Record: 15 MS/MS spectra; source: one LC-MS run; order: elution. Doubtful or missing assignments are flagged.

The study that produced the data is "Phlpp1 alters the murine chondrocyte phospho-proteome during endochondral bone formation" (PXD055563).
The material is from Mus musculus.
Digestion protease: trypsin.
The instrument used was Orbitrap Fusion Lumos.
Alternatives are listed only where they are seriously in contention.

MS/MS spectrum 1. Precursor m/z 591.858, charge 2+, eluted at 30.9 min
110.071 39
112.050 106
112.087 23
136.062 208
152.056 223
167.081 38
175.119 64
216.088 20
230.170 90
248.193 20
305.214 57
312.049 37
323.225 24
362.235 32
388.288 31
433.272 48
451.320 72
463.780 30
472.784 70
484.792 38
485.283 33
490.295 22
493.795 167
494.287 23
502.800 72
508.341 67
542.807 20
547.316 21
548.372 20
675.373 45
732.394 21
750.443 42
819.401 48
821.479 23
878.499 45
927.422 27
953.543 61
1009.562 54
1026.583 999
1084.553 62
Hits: {"(tmtpro)-GAGGQGK(tmtpro)": 0.90}
Calculated monoisotopic mass: 1181.7014 Da
Fragment assignments: 305.214 = cleaved tag, 362.235 = b1, 433.272 = b2, 451.320 = y1, 490.295 = b3, 508.341 = y2, 547.316 = b4, 675.373 = b5, 732.394 = b6, 750.443 = y5, 821.479 = y6

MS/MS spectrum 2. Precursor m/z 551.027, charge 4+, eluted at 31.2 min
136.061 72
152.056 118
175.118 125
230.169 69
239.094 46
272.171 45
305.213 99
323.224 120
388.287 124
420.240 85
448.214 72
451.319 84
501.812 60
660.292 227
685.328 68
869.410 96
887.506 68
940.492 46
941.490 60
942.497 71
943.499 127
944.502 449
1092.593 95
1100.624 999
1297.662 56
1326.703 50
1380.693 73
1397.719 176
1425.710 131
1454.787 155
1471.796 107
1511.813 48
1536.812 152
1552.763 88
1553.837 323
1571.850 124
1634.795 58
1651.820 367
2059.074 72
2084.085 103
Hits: {"(tmtpro)-NTSTS(ph)PHK(tmtpro)PDEGSR": 0.65, "(tmtpro)-NTS(ph)TSPHK(tmtpro)PDEGSR": 0.10, "(tmtpro)-NT(ph)STSPHK(tmtpro)PDEGSR": 0.10, "(tmtpro)-NTST(ph)SPHK(tmtpro)PDEGSR": 0.05}
The peaks do not settle the modification site.
Fragment assignments (best match): 175.118 = y1, 305.213 = cleaved tag, 448.214 = y4, 660.292 = y6, 1092.593 = y7, 1326.703 = y9

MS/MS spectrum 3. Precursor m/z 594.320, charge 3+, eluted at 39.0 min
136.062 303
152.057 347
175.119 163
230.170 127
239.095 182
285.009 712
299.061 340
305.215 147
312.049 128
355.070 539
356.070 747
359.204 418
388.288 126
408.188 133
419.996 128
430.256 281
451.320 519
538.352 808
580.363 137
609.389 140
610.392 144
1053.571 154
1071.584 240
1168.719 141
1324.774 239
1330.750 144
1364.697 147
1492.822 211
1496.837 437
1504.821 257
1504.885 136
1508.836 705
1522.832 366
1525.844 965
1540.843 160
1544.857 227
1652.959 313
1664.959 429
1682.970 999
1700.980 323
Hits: {"(tmtpro)-K(tmtpro)SGSISSS(ph)PSR": 0.65, "(tmtpro)-K(tmtpro)SGSISS(ph)SPSR": 0.15}
The peaks do not settle the modification site.
Fragment assignments (best match): 175.119 = y1, 305.215 = cleaved tag, 359.204 = y3, 1168.719 = b6, 1324.774 = b8-H3PO4, 1508.836 = b10-H3PO4

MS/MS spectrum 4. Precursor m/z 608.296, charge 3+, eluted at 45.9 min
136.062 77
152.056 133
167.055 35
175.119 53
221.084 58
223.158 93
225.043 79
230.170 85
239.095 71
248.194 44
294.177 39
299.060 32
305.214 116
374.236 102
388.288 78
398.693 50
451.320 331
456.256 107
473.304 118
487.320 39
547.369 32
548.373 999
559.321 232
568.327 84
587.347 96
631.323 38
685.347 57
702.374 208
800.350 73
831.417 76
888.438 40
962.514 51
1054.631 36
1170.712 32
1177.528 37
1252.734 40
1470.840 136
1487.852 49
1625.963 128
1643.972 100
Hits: {"(tmtpro)-S(ph)VNDEGSSDPK(tmtpro)": 0.99}
Calculated monoisotopic mass: 1821.8643 Da
Fragment assignments: 305.214 = cleaved tag, 451.320 = y1, 473.304 = b2-H3PO4, 548.373 = y2, 587.347 = b3-H3PO4, 702.374 = b4-H3PO4, 800.350 = b4, 831.417 = b5-H3PO4, 888.438 = b6-H3PO4, 1177.528 = b9-H3PO4

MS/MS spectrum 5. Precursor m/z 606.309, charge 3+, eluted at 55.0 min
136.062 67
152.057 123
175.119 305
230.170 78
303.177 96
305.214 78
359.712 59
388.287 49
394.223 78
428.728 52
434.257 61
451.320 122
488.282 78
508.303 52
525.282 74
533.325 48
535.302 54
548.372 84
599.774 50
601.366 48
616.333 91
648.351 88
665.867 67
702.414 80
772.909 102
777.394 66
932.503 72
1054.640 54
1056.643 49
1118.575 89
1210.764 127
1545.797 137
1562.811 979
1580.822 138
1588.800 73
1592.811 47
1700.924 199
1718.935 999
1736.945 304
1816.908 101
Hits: {"(tmtpro)-RQES(ph)TETLVVDR": 0.99}
Calculated monoisotopic mass: 1815.9052 Da
Fragment assignments: 175.119 = y1, 305.214 = cleaved tag, 359.712 = b3++, 394.223 = b4-H3PO4++, 488.282 = y4, 599.774 = b7-H2O++, 601.366 = y5, 616.333 = b8-H3PO4++, 665.867 = b9-H3PO4++, 702.414 = y6, 772.909 = b11-H3PO4++, 932.503 = y8, 1118.575 = b7-H3PO4, 1816.908 = parent

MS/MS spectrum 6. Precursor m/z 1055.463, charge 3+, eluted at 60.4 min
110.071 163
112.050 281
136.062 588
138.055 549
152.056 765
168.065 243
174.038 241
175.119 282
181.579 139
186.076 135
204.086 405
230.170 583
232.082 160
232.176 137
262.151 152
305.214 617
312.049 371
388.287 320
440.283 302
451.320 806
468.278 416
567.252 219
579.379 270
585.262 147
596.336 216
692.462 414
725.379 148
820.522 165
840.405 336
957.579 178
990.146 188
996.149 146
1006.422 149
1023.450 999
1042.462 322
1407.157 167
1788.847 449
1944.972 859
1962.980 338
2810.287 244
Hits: {"(tmtpro)-YQEDSDPERS(ph)DY(ph)EEHQLQK(tmtpro)": 0.45, "(tmtpro)-YQEDS(ph)DPERS(ph)DYEEHQLQK(tmtpro)": 0.45, "(tmtpro)-YQEDS(ph)DPERSDY(ph)EEHQLQK(tmtpro)": 0.05}
The peaks do not settle the modification site.
Fragment assignments (best match): 110.071 = imm. H, 305.214 = cleaved tag, 440.283 = a1, 451.320 = y1, 468.278 = b1, 579.379 = y2, 596.336 = b2, 692.462 = y3, 725.379 = b3, 820.522 = y4, 840.405 = b4, 957.579 = y5, 1042.462 = b6

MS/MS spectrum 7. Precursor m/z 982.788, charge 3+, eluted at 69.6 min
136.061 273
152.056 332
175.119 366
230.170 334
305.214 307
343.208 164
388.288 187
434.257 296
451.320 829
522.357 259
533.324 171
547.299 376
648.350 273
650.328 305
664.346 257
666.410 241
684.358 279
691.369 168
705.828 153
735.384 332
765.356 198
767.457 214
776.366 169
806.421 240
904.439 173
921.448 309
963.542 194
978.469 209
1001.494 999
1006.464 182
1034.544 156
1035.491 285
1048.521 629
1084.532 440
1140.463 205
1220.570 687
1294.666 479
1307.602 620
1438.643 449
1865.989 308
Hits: {"(tmtpro)-RDDIEDGDSMISSATS(ph)DTGSAK(tmtpro)": 0.30, "(tmtpro)-RDDIEDGDSMIS(ph)SATSDTGSAK(tmtpro)": 0.20, "(tmtpro)-RDDIEDGDSMISS(ph)ATSDTGSAK(tmtpro)": 0.20, "(tmtpro)-RDDIEDGDSMISSAT(ph)SDTGSAK(tmtpro)": 0.15}
The peaks do not settle the modification site.
Fragment assignments (best match): 305.214 = cleaved tag, 451.320 = y1, 522.357 = y2, 666.410 = y4, 691.369 = b3, 767.457 = y5, 776.366 = b11++, 1048.521 = b6, 1220.570 = b8, 1307.602 = b9, 1438.643 = b10

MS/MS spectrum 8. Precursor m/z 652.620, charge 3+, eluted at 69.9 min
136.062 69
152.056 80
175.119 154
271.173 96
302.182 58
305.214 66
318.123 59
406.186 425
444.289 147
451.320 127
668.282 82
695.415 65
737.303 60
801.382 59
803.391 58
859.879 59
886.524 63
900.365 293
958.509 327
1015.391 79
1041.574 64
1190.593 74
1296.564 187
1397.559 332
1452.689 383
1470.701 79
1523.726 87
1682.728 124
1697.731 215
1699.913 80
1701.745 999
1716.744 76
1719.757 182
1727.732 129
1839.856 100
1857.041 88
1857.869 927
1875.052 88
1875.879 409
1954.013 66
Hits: {"(tmtpro)-RPPGMDYS(ph)FDAC(cam)R": 0.99}
Calculated monoisotopic mass: 1954.8392 Da
Fragment assignments: 175.119 = y1, 271.173 = b2-NH3++, 305.214 = cleaved tag, 318.123 = y2-NH3, 406.186 = y3, 668.282 = y5, 695.415 = b4-NH3, 737.303 = y6-H3PO4, 900.365 = y7-H3PO4, 958.509 = b6, 1015.391 = y8-H3PO4, 1190.593 = b8-H3PO4, 1397.559 = y12-H3PO4, 1452.689 = b10-H3PO4, 1523.726 = b11-H3PO4

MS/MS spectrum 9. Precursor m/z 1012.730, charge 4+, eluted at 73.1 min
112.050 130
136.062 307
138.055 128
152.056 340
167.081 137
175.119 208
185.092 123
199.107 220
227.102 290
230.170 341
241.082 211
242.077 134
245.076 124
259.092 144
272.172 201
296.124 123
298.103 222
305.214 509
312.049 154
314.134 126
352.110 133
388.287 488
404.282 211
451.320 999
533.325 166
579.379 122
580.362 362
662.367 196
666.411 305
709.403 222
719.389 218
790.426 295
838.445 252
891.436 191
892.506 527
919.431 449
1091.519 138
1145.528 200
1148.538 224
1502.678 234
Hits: {"(tmtpro)-VEEGAEGDGVASNTQVQASALS(ph)PTPSEC(cam)PESQK(tmtpro)": 0.35, "(tmtpro)-VEEGAEGDGVASNTQVQASALSPT(ph)PSEC(cam)PESQK(tmtpro)": 0.20, "(tmtpro)-VEEGAEGDGVASNTQVQASALSPTPS(ph)EC(cam)PESQK(tmtpro)": 0.10, "(tmtpro)-VEEGAEGDGVAS(ph)NTQVQASALSPTPSEC(cam)PESQK(tmtpro)": 0.10}
The peaks do not settle the modification site.
Fragment assignments (best match): 296.124 = internal PSE-H2O, 305.214 = cleaved tag, 314.134 = internal PSE, 404.282 = b1, 451.320 = y1, 533.325 = b2, 579.379 = y2, 662.367 = b3, 666.411 = y3, 719.389 = b4, 790.426 = b5, 892.506 = y5, 1091.519 = b8, 1148.538 = b9

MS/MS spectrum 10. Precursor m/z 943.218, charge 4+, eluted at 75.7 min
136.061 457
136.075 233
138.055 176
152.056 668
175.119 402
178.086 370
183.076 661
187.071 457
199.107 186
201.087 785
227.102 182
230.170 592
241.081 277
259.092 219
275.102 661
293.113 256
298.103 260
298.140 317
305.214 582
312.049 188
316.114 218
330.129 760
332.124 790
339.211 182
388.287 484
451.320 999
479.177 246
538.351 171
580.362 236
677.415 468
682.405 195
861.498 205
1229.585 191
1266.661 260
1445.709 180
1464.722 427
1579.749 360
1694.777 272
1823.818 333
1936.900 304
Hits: {"(ac)-SAEVPEAASAEEQK(tmtpro)EM(ox)EDK(tmtpro)VTS(ph)PEK(tmtpro)": 0.30, "(ac)-SAEVPEAAS(ph)AEEQK(tmtpro)EM(ox)EDK(tmtpro)VTSPEK(tmtpro)": 0.25, "(ac)-SAEVPEAASAEEQK(tmtpro)EM(ox)EDK(tmtpro)VT(ph)SPEK(tmtpro)": 0.05}
The peaks do not settle the modification site.
Fragment assignments (best match): 183.076 = b2-H2O, 201.087 = b2, 298.140 = internal PEA, 305.214 = cleaved tag, 330.129 = b3, 339.211 = y3++, 451.320 = y1, 580.362 = y2, 677.415 = y3

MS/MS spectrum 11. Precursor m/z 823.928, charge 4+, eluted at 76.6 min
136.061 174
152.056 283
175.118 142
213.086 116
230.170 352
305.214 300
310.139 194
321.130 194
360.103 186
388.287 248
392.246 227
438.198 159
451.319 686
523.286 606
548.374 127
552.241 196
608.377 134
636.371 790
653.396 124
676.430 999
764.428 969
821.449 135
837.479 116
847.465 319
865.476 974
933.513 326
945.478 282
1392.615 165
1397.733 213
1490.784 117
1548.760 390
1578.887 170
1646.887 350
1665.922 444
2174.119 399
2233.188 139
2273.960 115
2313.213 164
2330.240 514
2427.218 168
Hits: {"(tmtpro)-SMLQTPPDQNLSGSK(tmtpro)S(ph)PC(cam)PQK(tmtpro)": 0.80, "(tmtpro)-SMLQTPPDQNLSGS(ph)K(tmtpro)SPC(cam)PQK(tmtpro)": 0.15}
The peaks do not settle the modification site.
Fragment assignments (best match): 213.086 = internal PD, 305.214 = cleaved tag, 310.139 = internal PPD, 392.246 = b1, 438.198 = internal PPDQ, 451.319 = y1, 523.286 = b2, 552.241 = internal PPDQN, 608.377 = a3, 636.371 = b3, 676.430 = y3, 764.428 = b4, 837.479 = a5, 847.465 = b5-H2O, 865.476 = b5, 933.513 = y5, 1578.887 = y9-H3PO4, 1665.922 = y10-H3PO4, 2233.188 = y15-H3PO4, 2330.240 = y16-H3PO4

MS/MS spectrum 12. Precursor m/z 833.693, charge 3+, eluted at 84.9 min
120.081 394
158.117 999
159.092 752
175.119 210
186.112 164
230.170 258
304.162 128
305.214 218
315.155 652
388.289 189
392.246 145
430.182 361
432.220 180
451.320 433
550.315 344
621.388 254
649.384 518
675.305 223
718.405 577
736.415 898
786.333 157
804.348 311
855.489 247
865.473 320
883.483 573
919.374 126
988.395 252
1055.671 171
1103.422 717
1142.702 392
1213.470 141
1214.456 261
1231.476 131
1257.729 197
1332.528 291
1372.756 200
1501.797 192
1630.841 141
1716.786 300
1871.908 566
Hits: {"(tmtpro)-STGVSFWTQDS(ph)DENEQER": 0.99}
Calculated monoisotopic mass: 2498.0559 Da
Fragment assignments: 120.081 = imm. F, 159.092 = imm. W, 175.119 = y1, 304.162 = y2, 305.214 = cleaved tag, 392.246 = b1, 432.220 = y3, 550.315 = b3, 621.388 = a4, 649.384 = b4, 675.305 = y5, 718.405 = b5-H2O, 736.415 = b5, 786.333 = y6-H2O, 804.348 = y6, 855.489 = a6, 865.473 = b6-H2O, 883.483 = b6, 919.374 = y7, 988.395 = y8-H3PO4, 1103.422 = y9-H3PO4, 1231.476 = y10-H3PO4, 1332.528 = y11-H3PO4

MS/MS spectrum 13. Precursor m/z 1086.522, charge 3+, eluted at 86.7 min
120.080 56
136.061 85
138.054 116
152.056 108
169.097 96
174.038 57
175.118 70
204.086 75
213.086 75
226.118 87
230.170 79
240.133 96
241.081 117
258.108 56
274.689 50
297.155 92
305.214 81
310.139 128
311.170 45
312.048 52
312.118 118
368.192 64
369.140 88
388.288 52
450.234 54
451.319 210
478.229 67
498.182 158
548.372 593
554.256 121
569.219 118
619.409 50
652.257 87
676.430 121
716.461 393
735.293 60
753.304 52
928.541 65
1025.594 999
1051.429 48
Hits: {"(ac)-S(ph)EAGEATTGGTTLPQAAADAPAAAPPDPAPK(tmtpro)": 0.90}
Calculated monoisotopic mass: 3256.5461 Da
Fragment assignments: 169.097 = internal AP, 213.086 = internal PD, 226.118 = internal PQ, 240.133 = internal APA, 241.081 = b2-H3PO4, 258.108 = internal EAG, 274.689 = y2++, 297.155 = internal PQA, 305.214 = cleaved tag, 310.139 = internal PPD, 311.170 = internal APAA, 312.118 = b3-H3PO4, 368.192 = internal PQAA, 369.140 = b4-H3PO4, 451.319 = y1, 478.229 = internal PPDPA, 498.182 = b5-H3PO4, 548.372 = y2, 554.256 = internal PQAAAD, 569.219 = b6-H3PO4, 619.409 = y3, 716.461 = y4, 928.541 = y6, 1025.594 = y7

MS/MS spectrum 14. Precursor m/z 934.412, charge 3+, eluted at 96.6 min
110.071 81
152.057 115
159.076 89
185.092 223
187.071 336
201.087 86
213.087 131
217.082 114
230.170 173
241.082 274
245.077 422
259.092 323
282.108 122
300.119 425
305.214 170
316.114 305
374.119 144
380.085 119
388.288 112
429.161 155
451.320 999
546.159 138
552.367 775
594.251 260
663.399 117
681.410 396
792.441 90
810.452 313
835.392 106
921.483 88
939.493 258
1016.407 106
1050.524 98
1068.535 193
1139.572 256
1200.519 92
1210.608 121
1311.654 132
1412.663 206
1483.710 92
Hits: {"(ac)-AADEEPDS(ph)PSGALQTAAEEEETK(tmtpro)": 0.80, "(ac)-AADEEPDSPS(ph)GALQTAAEEEETK(tmtpro)": 0.15}
The peaks do not settle the modification site.
Fragment assignments (best match): 159.076 = internal AD-CO, 185.092 = b2, 187.071 = internal AD, 201.087 = internal AE, 213.087 = internal PD, 217.082 = internal DE-CO, 241.082 = internal EE-H2O, 245.077 = internal DE, 259.092 = internal EE, 282.108 = b3-H2O, 300.119 = b3, 305.214 = cleaved tag, 316.114 = internal ADE, 374.119 = internal DEE, 380.085 = internal PDS(ph), 429.161 = b4, 451.320 = y1, 552.367 = y2, 663.399 = y3-H2O, 681.410 = y3, 792.441 = y4-H2O, 810.452 = y4, 921.483 = y5-H2O, 939.493 = y5, 1050.524 = y6-H2O, 1068.535 = y6, 1139.572 = y7, 1210.608 = y8, 1311.654 = y9

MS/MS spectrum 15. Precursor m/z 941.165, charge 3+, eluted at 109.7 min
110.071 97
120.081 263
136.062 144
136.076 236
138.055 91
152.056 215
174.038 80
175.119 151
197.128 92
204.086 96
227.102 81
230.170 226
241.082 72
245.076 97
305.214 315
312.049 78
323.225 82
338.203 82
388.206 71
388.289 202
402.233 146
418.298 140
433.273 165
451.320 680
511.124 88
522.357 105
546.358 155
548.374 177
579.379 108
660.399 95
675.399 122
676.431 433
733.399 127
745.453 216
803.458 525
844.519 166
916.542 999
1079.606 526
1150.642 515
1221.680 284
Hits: {"(tmtpro)-QIEQLYAAQLASMQVS(ph)PGAK(tmtpro)": 0.99}
Calculated monoisotopic mass: 2820.4742 Da
Fragment assignments: 136.076 = imm. Y, 305.214 = cleaved tag, 433.273 = b1, 451.320 = y1, 522.357 = y2, 546.358 = b2, 579.379 = y3, 675.399 = b3, 676.431 = y4, 745.453 = y5-H3PO4, 803.458 = b4, 844.519 = y6-H3PO4, 916.542 = b5, 1079.606 = b6, 1150.642 = b7, 1221.680 = b8